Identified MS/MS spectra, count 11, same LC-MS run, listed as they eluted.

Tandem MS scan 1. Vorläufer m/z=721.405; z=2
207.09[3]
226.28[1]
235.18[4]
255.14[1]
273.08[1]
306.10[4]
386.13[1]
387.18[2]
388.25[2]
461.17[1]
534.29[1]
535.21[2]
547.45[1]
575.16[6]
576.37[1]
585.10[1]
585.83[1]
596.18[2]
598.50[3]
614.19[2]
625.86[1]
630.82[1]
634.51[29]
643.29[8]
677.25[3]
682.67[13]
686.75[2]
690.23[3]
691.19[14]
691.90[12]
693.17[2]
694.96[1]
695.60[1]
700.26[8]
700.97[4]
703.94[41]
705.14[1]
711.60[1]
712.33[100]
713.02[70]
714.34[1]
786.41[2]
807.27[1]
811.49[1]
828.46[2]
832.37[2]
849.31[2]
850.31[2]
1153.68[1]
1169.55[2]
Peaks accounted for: 614.19 y5, 235.18 b2 +YA, 306.10 b3 +A, 575.16 b5 +LR, 634.51 b11²⁺, 596.18 y5-H2O, 207.09 a2, 712.33 parent-H2O²⁺
First choice: YAALRPRPQVDR (99%)
Chemical formula: C63H104N22O17; Protein: N-acetyl-S-alkylcysteine monooxygenase (cmoO, O34846); Taxon: Bacillus subtilis

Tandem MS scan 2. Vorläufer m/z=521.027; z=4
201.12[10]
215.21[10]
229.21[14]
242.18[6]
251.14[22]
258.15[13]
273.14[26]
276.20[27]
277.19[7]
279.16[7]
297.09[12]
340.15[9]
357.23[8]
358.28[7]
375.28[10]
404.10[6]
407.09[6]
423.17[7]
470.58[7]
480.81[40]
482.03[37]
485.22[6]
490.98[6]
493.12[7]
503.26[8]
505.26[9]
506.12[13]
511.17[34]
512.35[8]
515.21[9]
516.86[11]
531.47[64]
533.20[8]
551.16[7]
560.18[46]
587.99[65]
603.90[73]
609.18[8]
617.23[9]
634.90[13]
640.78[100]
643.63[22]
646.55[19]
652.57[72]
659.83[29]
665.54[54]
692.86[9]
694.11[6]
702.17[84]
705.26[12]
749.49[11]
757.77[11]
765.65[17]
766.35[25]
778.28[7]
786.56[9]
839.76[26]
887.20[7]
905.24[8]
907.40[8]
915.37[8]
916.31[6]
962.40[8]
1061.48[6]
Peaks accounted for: 276.20 y2 +EK, 423.17 y3 +F, 705.26 y6 +PAN, 962.40 y8 +TR, 1061.48 y9 +V, 531.47 y9²⁺, 587.99 y10²⁺ +I, 652.57 y11²⁺ +E, 702.17 y12²⁺ +V, 766.35 y13²⁺ +K, 839.76 y14²⁺ +F, 905.24 y15²⁺ +M, 603.90 y15³⁺, 646.55 y16³⁺ +Q, 665.54 y17³⁺ +G, 273.14 b3 +SGQ, 404.10 b4 +M, 551.16 b5 +F, 340.15 b6²⁺ +K, 778.28 b7 +V, 907.40 b8 +E, 258.15 y2-H2O, 533.20 b5-H2O, 511.17 b9²⁺ or y13³⁺, 560.18 b10²⁺ or y14³⁺, 516.86 parent-H2O⁴⁺
First choice: SGQMFKVEIVTRPANFEK (99%)
Chemical formula: C93H149N25O27S; Protein: Nitrogen regulatory PII-like protein (nrgB, Q07428); Taxon: Bacillus subtilis

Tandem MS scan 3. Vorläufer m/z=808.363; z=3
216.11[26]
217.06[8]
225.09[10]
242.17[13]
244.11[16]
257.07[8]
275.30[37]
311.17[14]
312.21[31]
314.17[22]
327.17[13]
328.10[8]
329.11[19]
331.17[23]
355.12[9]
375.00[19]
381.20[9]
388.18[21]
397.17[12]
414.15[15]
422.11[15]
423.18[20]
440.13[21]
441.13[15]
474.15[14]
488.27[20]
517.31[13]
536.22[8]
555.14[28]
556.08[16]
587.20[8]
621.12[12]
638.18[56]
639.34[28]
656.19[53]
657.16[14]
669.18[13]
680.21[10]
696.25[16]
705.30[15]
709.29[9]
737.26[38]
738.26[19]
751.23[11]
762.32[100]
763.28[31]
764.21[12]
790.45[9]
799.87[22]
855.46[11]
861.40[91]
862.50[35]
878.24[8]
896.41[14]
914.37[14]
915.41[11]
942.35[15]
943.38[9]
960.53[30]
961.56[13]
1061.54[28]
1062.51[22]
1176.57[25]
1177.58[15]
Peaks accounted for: 312.21 y2 +HR, 669.18 y5 +LDE, 855.46 y6 +W, 942.35 y7 +S, 587.20 y9²⁺ +C(cam)A, 680.21 y11²⁺ +AD, 751.23 y20³⁺, 423.18 b4, 536.22 b5 +I, 896.41 b9, 943.38 y7 isotope
First choice: DGLHISDGTPAADC(cam)ASWLDEHR (85%)
Chemical formula: C101H151N31O37S; Protein: Homocysteine S-methyltransferase YbgG (ybgG, O31463); Taxon: Bacillus subtilis

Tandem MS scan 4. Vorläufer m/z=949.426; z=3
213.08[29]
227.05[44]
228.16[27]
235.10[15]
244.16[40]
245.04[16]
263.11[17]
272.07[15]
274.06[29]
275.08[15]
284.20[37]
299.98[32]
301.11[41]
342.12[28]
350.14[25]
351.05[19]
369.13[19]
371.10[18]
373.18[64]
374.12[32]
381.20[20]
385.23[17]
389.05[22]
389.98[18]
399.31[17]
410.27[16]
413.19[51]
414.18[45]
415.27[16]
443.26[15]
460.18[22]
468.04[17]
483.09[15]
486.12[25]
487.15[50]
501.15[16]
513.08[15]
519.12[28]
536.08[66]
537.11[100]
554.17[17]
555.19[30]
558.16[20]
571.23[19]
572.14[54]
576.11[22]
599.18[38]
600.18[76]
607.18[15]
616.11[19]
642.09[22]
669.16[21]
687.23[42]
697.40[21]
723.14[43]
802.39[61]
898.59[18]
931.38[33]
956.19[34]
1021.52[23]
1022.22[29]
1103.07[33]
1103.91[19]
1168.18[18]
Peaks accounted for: 244.16 y2 +PK, 381.20 y3 +H, 616.11 y11²⁺, 697.40 y12²⁺ +Y, 898.59 y16²⁺, 956.19 y17²⁺ +D, 1021.52 y18²⁺ +M, 1103.07 y19²⁺ +Y, 213.08 b2 +DP, 342.12 b3 +E, 399.31 b4 +G, 513.08 b5 +N, 642.09 b6 +E, 537.11 y4 or y9²⁺
First choice: DPEGNEYMDMLSAYSAVNQGHRHPK (99%)
Chemical formula: C120H180N36O41S2; Protein: Ornithine aminotransferase (rocD, P38021); Taxon: Bacillus subtilis

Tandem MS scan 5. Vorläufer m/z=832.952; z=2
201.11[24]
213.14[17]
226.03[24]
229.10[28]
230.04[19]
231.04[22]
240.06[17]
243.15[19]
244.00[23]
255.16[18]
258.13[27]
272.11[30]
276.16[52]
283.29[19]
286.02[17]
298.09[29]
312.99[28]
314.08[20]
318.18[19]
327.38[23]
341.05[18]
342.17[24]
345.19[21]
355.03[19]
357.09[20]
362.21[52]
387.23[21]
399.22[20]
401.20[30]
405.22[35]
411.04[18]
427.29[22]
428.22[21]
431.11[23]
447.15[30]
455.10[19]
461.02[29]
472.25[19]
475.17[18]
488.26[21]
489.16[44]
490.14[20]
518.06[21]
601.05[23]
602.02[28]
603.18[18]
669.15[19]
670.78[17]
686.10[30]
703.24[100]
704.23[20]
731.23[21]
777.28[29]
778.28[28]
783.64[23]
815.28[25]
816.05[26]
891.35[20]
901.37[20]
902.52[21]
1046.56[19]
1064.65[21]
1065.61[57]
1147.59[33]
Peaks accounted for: 362.21 y3 +SQK, 475.17 y4 +I, 703.24 y6 +PM, 1046.56 y9 +ETI, 1147.59 y10 +T, 276.16 b2 +FK, 405.22 b3 +E, 345.19 y3-NH3, 387.23 b3-H2O, 258.13 b2-H2O or y2-NH3, 704.23 y6 isotope
First choice: FKEITETIPMISQK (99%)
Chemical formula: C75H125N17O23S; Protein: HTH-type transcriptional regulator YodB (yodB, O34844); Taxon: Bacillus subtilis

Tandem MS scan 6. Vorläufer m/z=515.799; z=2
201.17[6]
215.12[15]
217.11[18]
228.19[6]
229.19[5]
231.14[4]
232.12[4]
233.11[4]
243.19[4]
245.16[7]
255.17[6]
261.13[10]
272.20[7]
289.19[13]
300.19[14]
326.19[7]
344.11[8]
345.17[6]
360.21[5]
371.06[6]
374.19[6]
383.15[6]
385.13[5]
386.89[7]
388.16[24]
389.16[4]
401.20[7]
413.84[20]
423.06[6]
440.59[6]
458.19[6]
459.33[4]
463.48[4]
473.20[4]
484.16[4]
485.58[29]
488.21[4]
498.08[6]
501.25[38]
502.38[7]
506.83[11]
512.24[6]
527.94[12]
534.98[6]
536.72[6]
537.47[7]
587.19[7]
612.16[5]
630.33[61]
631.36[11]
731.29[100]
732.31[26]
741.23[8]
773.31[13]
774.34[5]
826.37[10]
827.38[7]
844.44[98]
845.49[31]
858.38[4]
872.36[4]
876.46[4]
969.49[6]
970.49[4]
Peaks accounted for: 289.19 y2 +NR, 388.16 y3 +V, 501.25 y4 +L, 630.33 y5 +E, 731.29 y6 +T, 844.44 y7 +L, 300.19 b3 +SVL, 401.20 b4 +T, 826.37 y7-H2O, 413.84 y7-H2O²⁺, 383.15 b4-H2O, 512.24 b5-H2O, 272.20 a3, 506.83 parent-H2O²⁺, 389.16 y3 isotope, 502.38 y4 isotope, 631.36 y5 isotope, 732.31 y6 isotope, 845.49 y7 isotope
First choice: SVLTELVNR (99%)
Chemical formula: C44H79N13O15; Protein: Plipastatin synthase subunit B (ppsB, P39846); Taxon: Bacillus subtilis

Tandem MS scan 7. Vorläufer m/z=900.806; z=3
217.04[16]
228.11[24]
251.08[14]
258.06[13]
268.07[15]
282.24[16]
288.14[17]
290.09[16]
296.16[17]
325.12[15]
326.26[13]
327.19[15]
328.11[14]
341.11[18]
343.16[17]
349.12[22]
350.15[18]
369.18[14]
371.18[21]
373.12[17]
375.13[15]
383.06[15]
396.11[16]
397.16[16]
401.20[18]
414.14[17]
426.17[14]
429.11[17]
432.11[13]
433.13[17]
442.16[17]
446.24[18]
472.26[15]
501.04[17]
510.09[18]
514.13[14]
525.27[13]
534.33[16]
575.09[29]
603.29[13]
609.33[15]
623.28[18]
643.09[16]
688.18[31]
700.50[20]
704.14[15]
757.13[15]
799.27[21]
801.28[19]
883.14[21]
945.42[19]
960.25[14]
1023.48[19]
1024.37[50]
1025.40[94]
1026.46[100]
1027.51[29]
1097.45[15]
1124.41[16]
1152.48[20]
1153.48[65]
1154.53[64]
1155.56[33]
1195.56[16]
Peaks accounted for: 373.12 y3 +LIK, 603.29 y5 +DD, 700.50 y6 +P, 801.28 y7 +T, 401.20 y7²⁺, 228.11 b2 +NL, 341.11 b3 +L, 442.16 b4 +T, 290.09 b5²⁺ +H, 623.28 b12²⁺, 1025.40 y10-NH3, 1195.56 y12-H2O
First choice: NLLTHTSGINGHIEGNGAITPDDLIK (90%)
Chemical formula: C116H190N34O40; Protein: Putative penicillin-binding protein PbpX (pbpX, O31773); Taxon: Bacillus subtilis

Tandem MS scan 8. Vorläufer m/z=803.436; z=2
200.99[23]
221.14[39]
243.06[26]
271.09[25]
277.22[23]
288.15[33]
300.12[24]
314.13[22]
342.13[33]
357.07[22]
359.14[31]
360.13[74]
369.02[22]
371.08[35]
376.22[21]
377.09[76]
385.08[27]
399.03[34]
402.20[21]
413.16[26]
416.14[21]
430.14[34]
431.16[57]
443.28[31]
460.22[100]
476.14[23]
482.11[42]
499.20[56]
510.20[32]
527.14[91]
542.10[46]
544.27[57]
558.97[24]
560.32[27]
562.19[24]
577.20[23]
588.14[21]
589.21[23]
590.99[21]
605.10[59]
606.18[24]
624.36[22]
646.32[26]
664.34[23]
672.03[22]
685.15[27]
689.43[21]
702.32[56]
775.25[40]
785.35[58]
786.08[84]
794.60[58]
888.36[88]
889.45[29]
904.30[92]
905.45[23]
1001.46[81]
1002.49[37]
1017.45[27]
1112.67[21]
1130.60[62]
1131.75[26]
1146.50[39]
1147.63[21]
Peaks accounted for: 288.15 y2 +LR, 359.14 y3 +A, 460.22 y4 +T, 589.21 y5 +E, 702.32 y6 +I, 416.14 y7²⁺ +E, 888.36 y8 +G, 1001.46 y9 +L, 1130.60 y10 +E, 221.14 b2 +GY, 377.09 b3 +R, 476.14 b4 +V, 605.10 b5 +E, 775.25 b7 +LG, 904.30 b8 +E, 1017.45 b9 +I, 1146.50 b10 +E, 624.36 b11²⁺ +T, 271.09 y2-NH3, 588.14 b5-NH3, 577.20 a5, 794.60 parent-H2O²⁺, 606.18 b5 isotope, 889.45 y8 isotope, 905.45 b8 isotope, 1002.49 y9 isotope, 1131.75 y10 isotope, 1147.63 b10 isotope
First choice: GYRVELGEIETALR (99%)
Chemical formula: C70H116N20O23; Protein: Plipastatin synthase subunit C (ppsC, P39847); Taxon: Bacillus subtilis

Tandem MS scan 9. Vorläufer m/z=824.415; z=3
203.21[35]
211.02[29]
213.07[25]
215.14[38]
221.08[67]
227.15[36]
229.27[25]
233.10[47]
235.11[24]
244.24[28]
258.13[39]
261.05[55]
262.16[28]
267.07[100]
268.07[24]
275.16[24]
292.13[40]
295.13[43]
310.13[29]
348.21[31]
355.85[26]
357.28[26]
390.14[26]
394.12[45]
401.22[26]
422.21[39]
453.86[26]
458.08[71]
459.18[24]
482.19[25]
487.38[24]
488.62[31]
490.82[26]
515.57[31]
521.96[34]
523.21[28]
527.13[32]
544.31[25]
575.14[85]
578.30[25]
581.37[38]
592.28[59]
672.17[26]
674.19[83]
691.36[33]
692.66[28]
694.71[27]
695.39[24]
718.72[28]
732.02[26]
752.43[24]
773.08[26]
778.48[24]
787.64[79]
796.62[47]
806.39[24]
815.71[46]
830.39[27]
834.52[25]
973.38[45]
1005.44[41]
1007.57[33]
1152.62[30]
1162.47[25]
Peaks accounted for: 390.14 y3 +TNR, 575.14 y5 +GQ, 674.19 y6 +V, 394.12 y7²⁺ +I, 973.38 y8 +W, 487.38 y8²⁺, 544.31 y9²⁺ +N, 527.13 b5, 1005.44 b11, 692.66 b14²⁺ +FMT, 310.13 b3-NH3
First choice: RLGVTGGSYGGFMTNWIVGQTNR (90%)
Chemical formula: C108H167N33O32S; Protein: Uncharacterized peptidase YuxL (yuxL, P39839); Taxon: Bacillus subtilis

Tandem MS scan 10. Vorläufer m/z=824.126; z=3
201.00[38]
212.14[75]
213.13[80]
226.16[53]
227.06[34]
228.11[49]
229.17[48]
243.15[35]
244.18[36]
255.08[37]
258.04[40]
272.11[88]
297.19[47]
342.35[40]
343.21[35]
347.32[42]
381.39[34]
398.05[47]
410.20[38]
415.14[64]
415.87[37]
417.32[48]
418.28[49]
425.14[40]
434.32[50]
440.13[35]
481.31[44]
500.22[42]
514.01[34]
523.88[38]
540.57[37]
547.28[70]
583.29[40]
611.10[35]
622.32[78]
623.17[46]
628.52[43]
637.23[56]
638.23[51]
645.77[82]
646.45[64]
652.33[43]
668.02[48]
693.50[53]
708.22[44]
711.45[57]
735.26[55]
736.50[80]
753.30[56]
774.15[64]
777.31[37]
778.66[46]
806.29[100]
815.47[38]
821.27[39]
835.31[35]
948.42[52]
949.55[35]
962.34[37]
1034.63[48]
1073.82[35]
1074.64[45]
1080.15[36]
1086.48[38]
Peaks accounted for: 347.32 y3 +SLK, 434.32 y4 +S, 547.28 y5 +I, 646.45 y6 +V, 777.31 y7 +M, 948.42 y9 +GN, 645.77 y12²⁺ +PNM, 213.13 b2 +IV, 622.32 b6, 949.55 y9 isotope
First choice: IVLPQALVQAFPNMGNMVISSLK (99%)
Chemical formula: C112H188N28O30S2; Protein: L-cystine transport system permease protein TcyL (tcyL, O34315); Taxon: Bacillus subtilis

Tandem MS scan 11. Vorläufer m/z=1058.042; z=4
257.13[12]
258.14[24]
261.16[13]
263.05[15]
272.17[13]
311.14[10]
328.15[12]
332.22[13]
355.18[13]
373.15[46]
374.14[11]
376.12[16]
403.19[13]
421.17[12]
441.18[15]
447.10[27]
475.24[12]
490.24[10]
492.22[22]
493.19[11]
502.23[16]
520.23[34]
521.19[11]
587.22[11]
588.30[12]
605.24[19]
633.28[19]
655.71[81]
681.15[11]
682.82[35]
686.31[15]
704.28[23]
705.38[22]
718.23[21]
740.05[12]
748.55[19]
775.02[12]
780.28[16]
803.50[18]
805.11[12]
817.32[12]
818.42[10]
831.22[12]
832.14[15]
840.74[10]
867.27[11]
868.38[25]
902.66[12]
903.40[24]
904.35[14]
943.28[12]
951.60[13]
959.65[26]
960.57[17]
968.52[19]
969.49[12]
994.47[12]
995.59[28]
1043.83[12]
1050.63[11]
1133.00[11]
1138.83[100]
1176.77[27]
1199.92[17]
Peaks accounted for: 490.24 y4, 968.52 y8, 655.71 y11²⁺ +PML, 748.55 y13²⁺ +SV, 805.11 y14²⁺ +L, 258.14 b3 +TGV, 373.15 b4 +D, 520.23 b5 +F, 633.28 b6 +I, 704.28 b7 +A, 355.18 b4-H2O, 502.23 b5-H2O, 686.31 b7-H2O, 492.22 a5, 374.14 b4 isotope, 521.19 b5 isotope, 969.49 y8 isotope
First choice: TGVDFIALPC(cam)NTAHVYYEEIQQALSVPMLHIVEETIK (90%)
Chemical formula: C191H298N46O58S2; Protein: Broad specificity amino-acid racemase RacX (racX, P32960); Taxon: Bacillus subtilis

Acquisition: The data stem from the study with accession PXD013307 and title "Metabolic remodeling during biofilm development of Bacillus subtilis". organism=Bacillus subtilis subsp. subtilis NCIB 3610 = ATCC 6051 = DSM 10. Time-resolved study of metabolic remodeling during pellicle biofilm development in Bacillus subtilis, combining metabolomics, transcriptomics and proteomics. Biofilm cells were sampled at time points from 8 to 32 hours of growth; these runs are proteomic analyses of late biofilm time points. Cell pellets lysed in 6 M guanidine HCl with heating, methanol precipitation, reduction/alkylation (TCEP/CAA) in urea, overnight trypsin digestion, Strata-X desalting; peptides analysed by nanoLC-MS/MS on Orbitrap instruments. Peptides were produced with trypsin as the protease. Precursors were fragmented using HCD. Fragment tolerance: 0.5 m/z.